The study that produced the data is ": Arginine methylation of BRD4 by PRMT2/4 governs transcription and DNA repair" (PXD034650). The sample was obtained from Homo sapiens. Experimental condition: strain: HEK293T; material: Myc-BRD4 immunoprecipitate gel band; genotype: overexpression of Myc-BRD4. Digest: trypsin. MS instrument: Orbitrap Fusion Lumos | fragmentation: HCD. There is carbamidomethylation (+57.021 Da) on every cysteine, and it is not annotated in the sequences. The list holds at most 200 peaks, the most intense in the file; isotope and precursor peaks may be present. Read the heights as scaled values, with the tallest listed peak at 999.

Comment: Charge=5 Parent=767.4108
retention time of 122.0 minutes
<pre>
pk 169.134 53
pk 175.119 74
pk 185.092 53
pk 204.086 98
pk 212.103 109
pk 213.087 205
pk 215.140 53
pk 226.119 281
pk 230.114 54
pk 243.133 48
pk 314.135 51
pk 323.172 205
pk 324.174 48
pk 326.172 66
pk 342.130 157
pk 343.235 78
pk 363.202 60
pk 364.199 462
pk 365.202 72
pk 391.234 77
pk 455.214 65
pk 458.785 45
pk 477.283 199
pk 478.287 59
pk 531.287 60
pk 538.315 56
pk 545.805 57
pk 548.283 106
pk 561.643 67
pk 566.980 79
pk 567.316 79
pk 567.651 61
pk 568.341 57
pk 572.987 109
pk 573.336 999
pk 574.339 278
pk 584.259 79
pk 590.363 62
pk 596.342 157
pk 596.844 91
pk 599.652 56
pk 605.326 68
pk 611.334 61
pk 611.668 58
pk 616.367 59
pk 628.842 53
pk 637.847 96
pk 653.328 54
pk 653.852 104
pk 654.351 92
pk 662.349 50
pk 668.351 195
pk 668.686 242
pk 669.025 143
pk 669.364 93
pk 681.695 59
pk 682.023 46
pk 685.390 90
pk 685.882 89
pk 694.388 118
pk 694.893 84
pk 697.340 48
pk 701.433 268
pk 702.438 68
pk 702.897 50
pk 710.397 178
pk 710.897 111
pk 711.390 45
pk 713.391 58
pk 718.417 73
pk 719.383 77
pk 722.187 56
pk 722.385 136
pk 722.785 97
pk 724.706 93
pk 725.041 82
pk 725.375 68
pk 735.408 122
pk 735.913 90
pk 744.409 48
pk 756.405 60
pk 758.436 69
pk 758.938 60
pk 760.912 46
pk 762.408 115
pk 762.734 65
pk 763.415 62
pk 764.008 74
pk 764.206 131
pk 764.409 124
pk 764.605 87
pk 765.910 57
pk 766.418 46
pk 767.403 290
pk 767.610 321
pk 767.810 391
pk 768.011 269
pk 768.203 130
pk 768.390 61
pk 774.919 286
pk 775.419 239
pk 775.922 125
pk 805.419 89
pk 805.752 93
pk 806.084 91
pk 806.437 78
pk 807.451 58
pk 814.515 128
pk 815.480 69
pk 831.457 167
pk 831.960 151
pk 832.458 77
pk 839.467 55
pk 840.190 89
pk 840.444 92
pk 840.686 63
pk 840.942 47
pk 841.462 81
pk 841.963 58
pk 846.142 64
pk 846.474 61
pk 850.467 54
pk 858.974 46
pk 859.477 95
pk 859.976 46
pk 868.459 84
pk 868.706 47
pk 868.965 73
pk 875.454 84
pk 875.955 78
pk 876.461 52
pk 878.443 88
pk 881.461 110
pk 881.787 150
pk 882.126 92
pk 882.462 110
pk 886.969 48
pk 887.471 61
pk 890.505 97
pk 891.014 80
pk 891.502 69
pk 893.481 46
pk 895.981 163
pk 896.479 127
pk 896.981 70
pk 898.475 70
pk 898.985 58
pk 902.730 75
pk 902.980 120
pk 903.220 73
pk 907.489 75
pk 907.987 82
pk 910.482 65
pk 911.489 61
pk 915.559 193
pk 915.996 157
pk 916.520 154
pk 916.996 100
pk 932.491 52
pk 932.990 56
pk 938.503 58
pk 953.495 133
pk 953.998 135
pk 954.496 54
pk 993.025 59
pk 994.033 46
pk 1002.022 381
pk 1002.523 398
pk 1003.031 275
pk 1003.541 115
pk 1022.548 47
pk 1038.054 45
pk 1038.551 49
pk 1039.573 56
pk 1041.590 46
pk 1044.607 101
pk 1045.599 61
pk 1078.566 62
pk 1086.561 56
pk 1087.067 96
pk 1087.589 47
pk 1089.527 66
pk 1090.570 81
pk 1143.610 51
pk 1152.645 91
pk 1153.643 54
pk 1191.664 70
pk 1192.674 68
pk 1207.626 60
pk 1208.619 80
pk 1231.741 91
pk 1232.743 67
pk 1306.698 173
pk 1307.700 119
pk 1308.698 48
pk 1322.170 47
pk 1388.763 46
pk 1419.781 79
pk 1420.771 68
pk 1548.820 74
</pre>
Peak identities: 175.12 is y1 +R | 573.34 is y5 | 701.43 is y6 +K | 814.52 is y7 +L | 915.56 is y8 +T | 1044.61 is y9 +E | 1191.66 is y10 +F | 596.34 is y10++ | 1306.70 is y11 +D | 653.85 is y11++ | 1419.78 is y12 +I | 710.40 is y12++ | 1548.82 is y13 +E | 774.92 is y13++ | 831.46 is y14++ +I | 895.98 is y15++ +E | 953.50 is y16++ +D | 1002.02 is y17++ +P | 668.35 is y17+++ | 364.20 is b3 +(+27.99)-VVH | 477.28 is b4 +I | 590.36 is b5 +I | 718.42 is b6 +Q | 545.81 is b9++ +SRE | 637.85 is b11++ +PS | 694.39 is b12++ +L | 758.44 is b13++ +K | 858.97 is b15++ +NS | 572.99 is b15+++ | 916.00 is b16++ +N | 681.70 is b18+++ +PD | 1086.56 is b19++ +E | 724.71 is b19+++ | 762.41 is b20+++ +I | 1207.63 is b21++ +E | 805.42 is b21+++ | 881.46 is b23+++ +ID | 886.97 is y15-H2O++ | 887.47 is y15-NH3++ | 993.03 is y17-H2O++ | 628.84 is b11-H2O++ | 685.39 is b12-H2O++ | 685.88 is b12-NH3++ | 850.47 is b15-NH3++ | 907.49 is b16-NH3++ | 764.01 is precursor-NH3^5 | 767.40 is precursor^5 | 185.09 is int(PS) | 212.10 is int(NP) | 213.09 is int(PD) | 215.14 is int(TL) | 243.13 is int(EI) | 314.14 is int(EPS) | 342.13 is int(PDE) | 343.24 is int(TLK) | 455.21 is int(PDEI) | 584.26 is int(PDEIE) | 697.34 is int(PDEIEI) | 365.20 is b3 isotope | 478.29 is b4 isotope | 574.34 is y5 isotope | 596.84 is y10++ isotope | 654.35 is y11++ isotope | 668.69 is y17+++ isotope | 669.03 is y17+++ 2nd isotope | 669.36 is y17+++ 3rd isotope | 682.02 is b18+++ isotope | 694.89 is b12++ isotope | 702.44 is y6 isotope | 710.90 is y12++ isotope | 725.04 is b19+++ isotope | 725.38 is b19+++ 2nd isotope | 758.94 is b13++ isotope | 764.21 is precursor-NH3^5 isotope | 764.41 is precursor-NH3^5 2nd isotope | 764.61 is precursor-NH3^5 3rd isotope | 767.61 is precursor^5 isotope | 767.81 is precursor^5 2nd isotope | 768.01 is precursor^5 3rd isotope | 775.42 is y13++ isotope | 775.92 is y13++ 2nd isotope | 805.75 is b21+++ isotope | 806.08 is b21+++ 2nd isotope | 831.96 is y14++ isotope | 832.46 is y14++ 2nd isotope | 859.48 is b15++ isotope | 859.98 is b15++ 2nd isotope | 896.48 is y15++ isotope | 896.98 is y15++ 2nd isotope | 907.99 is b16-NH3++ isotope | 954.00 is y16++ isotope | 954.50 is y16++ 2nd isotope | 1002.52 is y17++ isotope | 1003.03 is y17++ 2nd isotope | 1003.54 is y17++ 3rd isotope | 1087.07 is b19++ isotope | 1192.67 is y10 isotope | 1307.70 is y11 isotope | 1308.70 is y11 2nd isotope
Possible peptides:
1. (+27.99)-VVHIIQSREPSLKNSNPDEIEIDFETLKPSTLR, 0.90
Elemental formula: C168H274N46O56 | Mass error: +4.4 ppm | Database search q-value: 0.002 | Species: Homo sapiens | Order not fixed by the main ion series: V1-H3, S7-E9, P10-S11, N14-S15, P29-L32